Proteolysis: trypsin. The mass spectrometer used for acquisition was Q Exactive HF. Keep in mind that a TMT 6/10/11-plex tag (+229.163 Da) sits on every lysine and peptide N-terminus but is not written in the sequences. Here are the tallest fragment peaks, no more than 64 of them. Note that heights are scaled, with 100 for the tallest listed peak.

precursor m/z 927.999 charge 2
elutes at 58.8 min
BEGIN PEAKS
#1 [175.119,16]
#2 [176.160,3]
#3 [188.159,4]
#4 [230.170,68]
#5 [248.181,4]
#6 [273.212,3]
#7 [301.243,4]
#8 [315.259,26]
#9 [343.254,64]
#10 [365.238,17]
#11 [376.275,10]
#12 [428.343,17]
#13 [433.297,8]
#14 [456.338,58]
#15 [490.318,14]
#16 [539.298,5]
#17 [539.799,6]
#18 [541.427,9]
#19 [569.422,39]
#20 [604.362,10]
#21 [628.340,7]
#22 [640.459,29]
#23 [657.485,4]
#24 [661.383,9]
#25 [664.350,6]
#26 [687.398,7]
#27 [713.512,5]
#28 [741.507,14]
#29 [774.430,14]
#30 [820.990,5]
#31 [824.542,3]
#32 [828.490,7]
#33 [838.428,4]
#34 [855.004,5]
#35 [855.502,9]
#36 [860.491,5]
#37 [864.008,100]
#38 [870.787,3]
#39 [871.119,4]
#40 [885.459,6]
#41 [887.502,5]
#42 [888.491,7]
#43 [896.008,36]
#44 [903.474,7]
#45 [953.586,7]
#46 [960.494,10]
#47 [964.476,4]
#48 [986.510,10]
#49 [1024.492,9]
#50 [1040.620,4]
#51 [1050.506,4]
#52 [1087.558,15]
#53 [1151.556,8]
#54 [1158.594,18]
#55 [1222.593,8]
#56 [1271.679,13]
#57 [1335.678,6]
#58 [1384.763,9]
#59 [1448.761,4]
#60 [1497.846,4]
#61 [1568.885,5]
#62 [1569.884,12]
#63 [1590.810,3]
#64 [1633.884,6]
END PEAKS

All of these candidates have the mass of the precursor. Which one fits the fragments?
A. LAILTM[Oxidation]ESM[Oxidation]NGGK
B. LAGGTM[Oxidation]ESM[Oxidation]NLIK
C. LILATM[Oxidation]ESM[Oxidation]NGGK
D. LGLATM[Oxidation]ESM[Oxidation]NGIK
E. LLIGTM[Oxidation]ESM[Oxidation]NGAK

C, peptide LILATM[Oxidation]ESM[Oxidation]NGGK. The matched b and y ions number 8 for A, 3 for B, 10 for C, 2 for D and 4 for E.

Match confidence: very strong, 99%
Fragment assignments: 230.170 [whole tag], 343.254 [b1+], 456.338 [b2+], 569.422 [b3+], 896.008 [parent-CH4SO++], 640.459 [b4+], 315.259 [a1+], 428.343 [a2+], 774.430 [y6-CH4SO+], 741.507 [b5+], 490.318 [y3+], 604.362 [y4+], 376.275 [y1+], 541.427 [a3+], 1151.556 [y9-CH4SO+], 1222.593 [y10-CH4SO+], 433.297 [y2+], 903.474 [y7-CH4SO+], 687.398 [y5-CH4SO+], 953.586 [b7-CH4SO+], 1335.678 [y11-CH4SO+], 713.512 [a5+], 1448.761 [y12-CH4SO+], 838.428 [y6+], 1040.620 [b8-CH4SO+], 1050.506 [y8-CH4SO+], 824.542 [b6-CH4SO+]